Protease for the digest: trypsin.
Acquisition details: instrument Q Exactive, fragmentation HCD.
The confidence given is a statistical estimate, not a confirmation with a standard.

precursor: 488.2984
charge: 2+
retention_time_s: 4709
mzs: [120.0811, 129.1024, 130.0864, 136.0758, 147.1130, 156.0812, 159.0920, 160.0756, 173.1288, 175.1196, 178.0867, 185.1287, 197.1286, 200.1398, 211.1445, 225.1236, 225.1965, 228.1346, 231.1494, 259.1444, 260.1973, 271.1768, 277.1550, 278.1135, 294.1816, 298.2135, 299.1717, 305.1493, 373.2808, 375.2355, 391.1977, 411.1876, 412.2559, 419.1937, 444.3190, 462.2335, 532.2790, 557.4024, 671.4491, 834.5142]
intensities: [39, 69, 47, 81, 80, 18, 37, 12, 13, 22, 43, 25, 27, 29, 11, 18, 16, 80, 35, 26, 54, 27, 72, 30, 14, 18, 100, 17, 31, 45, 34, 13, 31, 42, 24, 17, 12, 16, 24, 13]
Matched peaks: 147.11 (y1+) | 260.20 (y2+) | 373.28 (y3+) | 444.32 (y4+) | 557.40 (y5+) | 671.45 (y6+) | 834.51 (y7+) | 305.15 (b2+) | 419.19 (b3+) | 532.28 (b4+) | 129.10 (y1-H2O+) | 130.09 (y1-NH3+) | 277.16 (a2+) | 391.20 (a3+) | 185.13 (int LA) | 200.14 (int NL-CO) | 228.13 (int NL) | 278.11 (int YN) | 298.21 (int LAL) | 299.17 (int NLA) | 412.26 (int NLAL) | 462.23 (int YNLA) | 136.08 (immonium Y)
Top candidate: [Acetyl]-VYNLALLK
Estimated confidence: 90%
Chemical formula: C47H78N10O12 | Calculated monoisotopic mass: 974.5801 Da | Precursor error: +2.2 ppm | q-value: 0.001 | Observed mass: 974.582 Da